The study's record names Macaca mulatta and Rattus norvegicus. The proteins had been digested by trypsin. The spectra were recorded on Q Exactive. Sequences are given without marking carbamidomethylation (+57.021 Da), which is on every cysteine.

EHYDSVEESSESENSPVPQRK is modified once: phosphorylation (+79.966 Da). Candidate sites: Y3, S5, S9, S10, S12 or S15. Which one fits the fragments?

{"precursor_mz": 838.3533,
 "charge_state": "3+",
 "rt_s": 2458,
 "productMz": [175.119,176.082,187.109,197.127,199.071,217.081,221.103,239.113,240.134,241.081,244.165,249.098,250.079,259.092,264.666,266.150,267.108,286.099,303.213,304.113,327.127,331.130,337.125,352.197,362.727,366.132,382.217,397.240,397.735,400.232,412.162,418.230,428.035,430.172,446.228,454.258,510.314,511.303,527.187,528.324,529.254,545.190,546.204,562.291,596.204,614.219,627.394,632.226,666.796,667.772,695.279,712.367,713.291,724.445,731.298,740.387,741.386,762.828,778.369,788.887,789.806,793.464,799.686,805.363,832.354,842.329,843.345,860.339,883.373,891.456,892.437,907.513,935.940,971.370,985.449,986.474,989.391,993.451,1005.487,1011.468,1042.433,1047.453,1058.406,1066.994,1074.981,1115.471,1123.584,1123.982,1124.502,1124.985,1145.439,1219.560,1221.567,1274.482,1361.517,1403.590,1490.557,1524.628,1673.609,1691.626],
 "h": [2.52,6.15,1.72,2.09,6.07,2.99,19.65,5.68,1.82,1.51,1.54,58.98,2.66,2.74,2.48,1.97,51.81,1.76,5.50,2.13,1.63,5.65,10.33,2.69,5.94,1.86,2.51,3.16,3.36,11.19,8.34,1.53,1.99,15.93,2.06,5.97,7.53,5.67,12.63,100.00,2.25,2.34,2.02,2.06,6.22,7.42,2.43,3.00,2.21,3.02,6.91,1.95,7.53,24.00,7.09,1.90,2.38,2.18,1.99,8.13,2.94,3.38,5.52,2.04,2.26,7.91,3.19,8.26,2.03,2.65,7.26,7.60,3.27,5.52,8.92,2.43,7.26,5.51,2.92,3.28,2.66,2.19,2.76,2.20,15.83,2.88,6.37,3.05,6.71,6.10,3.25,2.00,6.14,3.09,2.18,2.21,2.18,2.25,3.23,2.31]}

There is a fit between y7²⁺ at 446.228, y7 at 891.456 and y8 at 1005.487 and S15, and none between y7²⁺ at 446.228, y7 at 891.456 and y8 at 1005.487 and S12. Compatible with y7 at 891.456, y8 at 1005.487 and y10 at 1221.567: S15. Not compatible: S10. Modification at S15 explains y7 at 891.456, y8 at 1005.487 and y10 at 1221.567; modification at S9 does not. Site = S15; peptide = EHYDSVEESSESENS[Phospho]PVPQRK.

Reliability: 99%
Peak annotations: internal SV = 187.109 | internal PV = 197.127 | internal ES-H2O = 199.071 | internal ES = 217.081 | a2 = 239.113 | internal EE-H2O = 241.081 | b2-H2O = 249.098 | internal EE = 259.092 | y4²⁺ = 264.666 | b2 = 267.108 | y2 = 303.213 | internal ESS = 304.113 | y6²⁺ = 362.727 | internal YDS = 366.132 | internal PQR = 382.217 | y7-H3PO4²⁺ = 397.240 | b3-H2O = 412.162 | b3 = 430.172 | y7²⁺ = 446.228 | y8-H3PO4²⁺ = 454.258 | y4-H2O = 510.314 | y4-NH3 = 511.303 | b4-H2O = 527.187 | y4 = 528.324 | b4 = 545.190 | y10-H3PO4²⁺ = 562.291 | b5-H2O = 614.219 | y5 = 627.394 | b5 = 632.226 | y11-H2O²⁺ = 666.796 | b6-H2O = 713.291 | y6 = 724.445 | b6 = 731.298 | y13²⁺ = 762.828 | y14-H3PO4²⁺ = 778.369 | y7-H3PO4 = 793.464 | parent-H2O³⁺ = 832.354 | b7-H2O = 842.329 | b7 = 860.339 | y15-NH3²⁺ = 883.373 | y7 = 891.456 | y16-H3PO4²⁺ = 892.437 | y8-H3PO4 = 907.513 | y17-H3PO4²⁺ = 935.940 | b8-H2O = 971.370 | b8 = 989.391 | y18-H3PO4²⁺ = 993.451 | y8 = 1005.487 | y18²⁺ = 1042.433 | b9-H2O = 1058.406 | y19-H3PO4²⁺ = 1074.981 | y19-NH3²⁺ = 1115.471 | y10-H3PO4 = 1123.584 | y19²⁺ = 1123.982 | b10-H2O = 1145.439 | y10 = 1221.567 | b11-H2O = 1274.482 | b12-H2O = 1361.517 | b13-H2O = 1490.557 | b15-H3PO4 = 1691.626